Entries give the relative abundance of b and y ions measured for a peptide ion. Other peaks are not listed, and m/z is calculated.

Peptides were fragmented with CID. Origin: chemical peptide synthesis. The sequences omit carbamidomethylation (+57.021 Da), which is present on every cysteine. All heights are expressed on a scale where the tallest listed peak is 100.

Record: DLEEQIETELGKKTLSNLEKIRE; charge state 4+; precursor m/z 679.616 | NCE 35
1513.7744|1% "b13",1385.6794|1% "b12",1330.7689|1% "y11",1284.6976|1% "b22²⁺",1257.5845|1% "b11",1206.6471|1% "b21²⁺",1202.6740|1% "y10",1200.5630|1% "b10",1179.6473|1% "y20²⁺",1150.1050|1% "b20²⁺"
1115.1261|1% "y19²⁺",1101.6262|1% "y9",1087.4790|1% "b9",1086.0575|1% "b19²⁺",1051.0968|3% "y18²⁺",1021.5363|1% "b18²⁺",994.5547|3% "y17²⁺",988.5422|1% "y8",964.9942|1% "b17²⁺",958.4364|1% "b8"
930.0334|3% "y16²⁺",907.9727|1% "b16²⁺",901.5101|1% "y7",879.5096|2% "y15²⁺",867.4763|1% "y22³⁺",864.4567|1% "b15²⁺",857.3887|2% "b7",856.8008|2% "b22³⁺",814.9883|2% "y14²⁺",807.9147|1% "b14²⁺"
787.4672|100% "y6",758.4463|2% "y13²⁺",757.3909|1% "b13²⁺",743.7532|26% "y19³⁺",728.3461|3% "b6",693.3434|1% "b12²⁺",674.3832|1% "y5",665.8881|3% "y11²⁺",643.6652|1% "b17³⁺",620.3581|5% "y16³⁺"
615.2620|4% "b5",605.6509|1% "b16³⁺",601.8406|3% "y10²⁺",586.6755|4% "y15³⁺",576.6403|1% "b15³⁺",551.3168|1% "y9²⁺",545.3406|3% "y4",543.6613|1% "y14³⁺",505.9666|2% "y13³⁺",505.2630|1% "b13³⁺"
494.7747|1% "y8²⁺",487.2035|3% "b4",486.9595|3% "y12³⁺",451.2587|1% "y7²⁺",444.2611|1% "y11³⁺",417.2456|1% "y3",401.5628|1% "y10³⁺",394.2372|1% "y6²⁺",358.1609|3% "b3",330.1856|1% "y8³⁺"
304.1616|1% "y2",301.1749|1% "y7³⁺",273.1739|1% "y4²⁺",263.1606|1% "y6³⁺",229.1183|5% "b2",225.4659|1% "y5³⁺",209.1264|1% "y3²⁺"

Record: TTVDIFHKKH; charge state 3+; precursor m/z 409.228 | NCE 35
942.5043|1% "b8",924.5050|1% "y7",814.4094|1% "b7",696.3940|1% "y5",677.3505|1% "b6",562.8142|13% "y9²⁺",549.3256|2% "y4",535.8033|23% "b9²⁺",530.2820|1% "b5",512.2903|100% "y8²⁺"
471.7558|4% "b8²⁺",462.7561|17% "y7²⁺",417.1980|1% "b4",412.2667|1% "y3",405.2427|1% "y6²⁺",302.1711|1% "b3",284.1717|3% "y2",275.1664|2% "y4²⁺",203.1026|14% "b2",156.0768|24% "y1"

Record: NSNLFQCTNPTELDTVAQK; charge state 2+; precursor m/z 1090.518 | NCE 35
1905.8647|8% "b17",1864.9109|4% "y16",1834.8276|28% "b16",1751.8269|29% "y15",1735.7592|3% "b15",1634.7115|9% "b14",1604.7584|31% "y14",1519.6846|15% "b13",1476.6998|54% "y13",1406.6005|19% "b12"
1316.6692|36% "y12",1277.5579|4% "b11",1215.6216|47% "y11",1176.5103|1% "b10",1101.5786|100% "y10",1079.4575|21% "b9",1033.4966|13% "y18²⁺",1004.5259|10% "y9",989.9806|15% "y17²⁺",965.4146|11% "b8"
932.9591|10% "y16²⁺",903.4782|21% "y8",876.4171|6% "y15²⁺",864.3669|6% "b7",802.8829|1% "y14²⁺",774.4356|49% "y7",738.8536|3% "y13²⁺",704.3362|13% "b6",661.3515|31% "y6",658.8383|1% "y12²⁺"
608.3144|1% "y11²⁺",576.2776|8% "b5",546.3246|16% "y5",445.2769|4% "y4",429.2092|8% "b4",346.2085|18% "y3",316.1252|1% "b3"

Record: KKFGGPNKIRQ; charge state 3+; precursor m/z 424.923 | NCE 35
869.4952|1% "y8",812.4737|1% "y7",729.4042|1% "b7",658.3995|1% "y5",615.3613|1% "b6",572.8329|25% "y10²⁺",518.3085|12% "b5",508.7854|18% "y9²⁺",485.7953|3% "b9²⁺",461.2871|1% "b4"
435.2512|2% "y8²⁺",416.2616|100% "y3",406.7405|49% "y7²⁺",404.2656|12% "b3",365.2057|4% "b7²⁺",329.7034|2% "y5²⁺",308.1843|2% "b6²⁺",303.1775|6% "y2",272.6819|1% "y4²⁺",231.1472|1% "b4²⁺"
202.6364|1% "b3²⁺",147.0764|2% "y1",129.1022|2% "b2²⁺"

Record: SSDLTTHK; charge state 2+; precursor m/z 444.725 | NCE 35
742.3366|64% "b7",714.3781|100% "y6",605.2777|7% "b6",599.3511|34% "y5",504.2300|27% "b5",486.2671|22% "y4",403.1823|80% "b4",401.2087|95% "y7²⁺",385.2194|93% "y3",357.6927|31% "y6²⁺"
300.1792|33% "y5²⁺",290.0983|75% "b3",284.1717|31% "y2",175.0713|84% "b2",147.1128|56% "y1"

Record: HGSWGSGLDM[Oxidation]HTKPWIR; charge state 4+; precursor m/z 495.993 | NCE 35
1456.7366|1% "y12",1199.5990|1% "y9",1084.5720|1% "y8",1044.4204|1% "b10",937.5366|1% "y7",922.4490|1% "y16²⁺",897.3849|4% "b9",893.9383|1% "y15²⁺",850.4223|1% "y14²⁺",800.4777|2% "y6"
782.3580|3% "b8",757.3826|13% "y13²⁺",754.3410|1% "b14²⁺",728.8719|35% "y12²⁺",705.8146|6% "b13²⁺",699.4301|2% "y5",685.3559|100% "y11²⁺",669.2739|32% "b7",656.8452|27% "y10²⁺",641.7671|2% "b12²⁺"
615.3018|8% "y16³⁺",612.2525|21% "b6",602.9509|1% "b16³⁺",600.3032|68% "y9²⁺",591.2433|14% "b11²⁺",571.3351|28% "y4",567.2839|3% "y14³⁺",565.2562|1% "b15³⁺",542.7897|29% "y8²⁺",525.2205|39% "b5"
522.7138|1% "b10²⁺",503.2297|1% "b14³⁺",486.2504|31% "y12³⁺",474.2823|6% "y3",469.2720|15% "y7²⁺",468.1990|13% "b4",449.1961|2% "b9²⁺",428.1805|1% "b12³⁺",400.7425|27% "y6²⁺",394.4980|2% "b11³⁺"
391.6826|3% "b8²⁺",350.2187|4% "y5²⁺",335.1406|5% "b7²⁺",313.1837|4% "y7³⁺",306.6299|1% "b6²⁺",288.2030|2% "y2",286.1712|17% "y4²⁺",282.1197|3% "b3",267.4974|1% "y6³⁺",263.1139|2% "b5²⁺"
237.6448|1% "y3²⁺",234.6031|4% "b4²⁺",195.0876|6% "b2",175.1190|2% "y1",144.6051|1% "y2²⁺"

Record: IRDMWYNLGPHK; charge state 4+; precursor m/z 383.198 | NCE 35
979.4454|1% "b7",865.4025|1% "b6",828.4363|1% "y7",708.8457|1% "y11²⁺",702.3392|4% "b5",692.3350|1% "b11²⁺",665.3729|3% "y6",630.7952|1% "y10²⁺",623.8055|1% "b10²⁺",575.2791|1% "b9²⁺"
573.2817|4% "y9²⁺",551.3300|5% "y5",546.7684|2% "b8²⁺",516.2599|58% "b4",507.7614|69% "y8²⁺",490.2263|8% "b7²⁺",472.8996|28% "y11³⁺",461.8924|2% "b11³⁺",438.2459|8% "y4",433.2049|4% "b6²⁺"
414.7218|100% "y7²⁺",385.2194|2% "b3",381.2245|1% "y3",351.6732|47% "b5²⁺",338.8434|18% "y8³⁺",333.1901|29% "y6²⁺",284.1717|2% "y2",276.8169|8% "y7³⁺",276.1686|3% "y5²⁺",270.1924|5% "b2"
258.6336|3% "b4²⁺",219.6266|2% "y4²⁺",193.1133|3% "b3²⁺",191.1159|1% "y3²⁺",184.4482|1% "y5³⁺",147.1128|2% "y1",127.7463|1% "y3³⁺"

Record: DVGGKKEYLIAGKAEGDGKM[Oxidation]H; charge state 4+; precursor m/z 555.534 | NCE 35
1231.6681|1% "b12",1174.6466|1% "b11",1116.5103|1% "y11",1103.6095|1% "b10",1052.5464|1% "y20²⁺",1045.4731|1% "y10",1032.5251|1% "b20²⁺",990.5255|4% "b9",988.4517|1% "y9",959.0074|11% "b19²⁺"
894.9600|1% "b18²⁺",881.9432|3% "y16²⁺",877.4414|2% "b8",866.4492|19% "b17²⁺",860.3567|7% "y8",817.8958|4% "y15²⁺",808.9358|2% "b16²⁺",789.3196|4% "y7",780.4250|7% "b15²⁺",753.3745|5% "y14²⁺"
715.9037|3% "b14²⁺",714.3781|3% "b7",702.0334|2% "y20³⁺",688.6859|9% "b20³⁺",680.3852|7% "b13²⁺",671.8428|15% "y13²⁺",660.2770|10% "y6",650.0034|7% "y18³⁺",639.6741|5% "b19³⁺",630.9963|3% "y17³⁺"
616.3377|12% "b12²⁺",615.3008|62% "y12²⁺",603.2555|2% "y5",596.9757|1% "b18³⁺",588.2979|4% "y16³⁺",587.8270|4% "b11²⁺",585.3355|3% "b6",577.9686|4% "b17³⁺",558.7587|4% "y11²⁺",545.5996|3% "y15³⁺"
539.6263|100% "b16³⁺",523.2402|24% "y10²⁺",502.5854|34% "y14³⁺",495.7664|6% "b9²⁺",494.7295|5% "y9²⁺",488.2286|11% "y4",457.2405|3% "b5",448.2310|3% "y13³⁺",439.2243|3% "b8²⁺",431.2071|3% "y3"
430.6820|5% "y8²⁺",410.5363|7% "y12³⁺",395.1634|1% "y7²⁺",392.2204|1% "b11³⁺",372.8416|2% "y11³⁺",368.5414|1% "b10³⁺",357.6927|1% "b7²⁺",349.1626|1% "y10³⁺",330.8467|4% "b9³⁺",330.6421|4% "y6²⁺"
329.1456|1% "b4",303.1122|3% "y2",302.1314|1% "y5²⁺",293.1714|1% "b6²⁺",293.1520|1% "b8³⁺",287.4571|1% "y8³⁺",272.1241|1% "b3",244.6179|12% "y4²⁺",229.1239|1% "b5²⁺",216.1072|1% "y3²⁺"
215.1026|10% "b2",195.7833|1% "b6³⁺",156.0768|1% "y1"

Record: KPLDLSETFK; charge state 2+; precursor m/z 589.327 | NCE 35
1049.5514|100% "y9",1031.5408|19% "b9",952.4986|37% "y8",884.4724|8% "b8",839.4146|37% "y7",783.4247|16% "b7",724.3876|35% "y6",654.3821|2% "b6",611.3035|10% "y5",567.3501|10% "b5"
525.2793|73% "y9²⁺",524.2715|6% "y4",516.2740|2% "b9²⁺",476.7529|1% "y8²⁺",454.2660|19% "b4",420.2109|1% "y7²⁺",395.2289|16% "y3",339.2391|4% "b3",306.1554|1% "y5²⁺",294.1812|5% "y2"
226.1550|9% "b2"

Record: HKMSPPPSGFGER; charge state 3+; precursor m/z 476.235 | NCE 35
1030.4952|1% "y10",943.4632|1% "y9",919.4454|1% "b9",862.4240|1% "b8",846.4105|13% "y8",775.3920|1% "b7",749.3577|100% "y7",678.3392|3% "b6",652.3049|37% "y6",645.3190|6% "y12²⁺"
626.7926|12% "b12²⁺",581.2864|10% "b5",581.2715|10% "y11²⁺",565.2729|25% "y5",562.2713|1% "b11²⁺",533.7606|11% "b10²⁺",515.7513|2% "y10²⁺",508.2514|8% "y4",484.2337|8% "b4",472.2352|1% "y9²⁺"
460.2263|12% "b9²⁺",431.7156|24% "b8²⁺",423.7089|46% "y8²⁺",397.2016|4% "b3",388.1996|25% "b7²⁺",375.1825|15% "y7²⁺",361.1830|8% "y3",339.6732|98% "b6²⁺",304.1616|1% "y2",291.1469|21% "b5²⁺"
266.1612|4% "b2",254.6293|2% "y4²⁺",242.6205|2% "b4²⁺",199.1045|3% "b3²⁺",181.0951|1% "y3²⁺",175.1190|6% "y1"